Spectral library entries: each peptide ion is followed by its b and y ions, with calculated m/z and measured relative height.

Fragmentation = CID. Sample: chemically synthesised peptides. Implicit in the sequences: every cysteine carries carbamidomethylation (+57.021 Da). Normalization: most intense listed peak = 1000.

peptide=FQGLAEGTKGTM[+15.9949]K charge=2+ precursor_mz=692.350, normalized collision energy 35
276.134 = 380 b2
294.148 = 40 y2
333.156 = 450 b3
369.694 = 60 y7^2+
395.196 = 30 y3
434.216 = 90 y8^2+
446.240 = 110 b4
452.217 = 220 y4
466.745 = 10 b9^2+
469.734 = 50 y9^2+
517.277 = 90 b5
526.276 = 50 y10^2+
545.780 = 50 b11^2+
554.787 = 710 y11^2+
580.312 = 140 y5
618.816 = 150 y12^2+
619.298 = 100 b12^2+
646.320 = 180 b6
681.360 = 110 y6
703.341 = 40 b7
738.381 = 740 y7
804.389 = 90 b8
867.424 = 480 y8
932.484 = 110 b9
938.461 = 1000 y9
989.505 = 50 b10
1051.545 = 120 y10
1090.553 = 190 b11
1108.567 = 890 y11
1236.625 = 20 y12
1237.588 = 90 b12

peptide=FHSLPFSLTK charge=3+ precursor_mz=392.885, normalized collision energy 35
147.113 = 30 y1
181.126 = 10 y3^2+
186.587 = 10 b3^2+
224.642 = 180 y4^2+
243.129 = 40 b4^2+
248.160 = 110 y2
285.135 = 80 b2
291.655 = 340 b5^2+
346.703 = 520 y6^2+
361.245 = 220 y3
365.190 = 420 b6^2+
372.167 = 40 b3
408.706 = 230 b7^2+
448.277 = 1000 y4
465.248 = 40 b8^2+
485.251 = 340 b4
515.771 = 50 b9^2+
582.303 = 160 b5
595.345 = 200 y5
692.398 = 40 y6
729.372 = 100 b6
816.404 = 20 b7

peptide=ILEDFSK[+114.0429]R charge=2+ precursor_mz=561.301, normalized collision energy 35
175.119 = 70 y1
227.175 = 340 b2
326.182 = 20 y4^2+
356.218 = 200 b3
383.696 = 10 y5^2+
417.257 = 140 y2
448.217 = 280 y6^2+
471.245 = 150 b4
504.289 = 670 y3
504.759 = 600 y7^2+
618.313 = 100 b5
651.357 = 270 y4
705.345 = 90 b6
766.384 = 590 y5
895.427 = 1000 y6
947.483 = 70 b7
1008.511 = 60 y7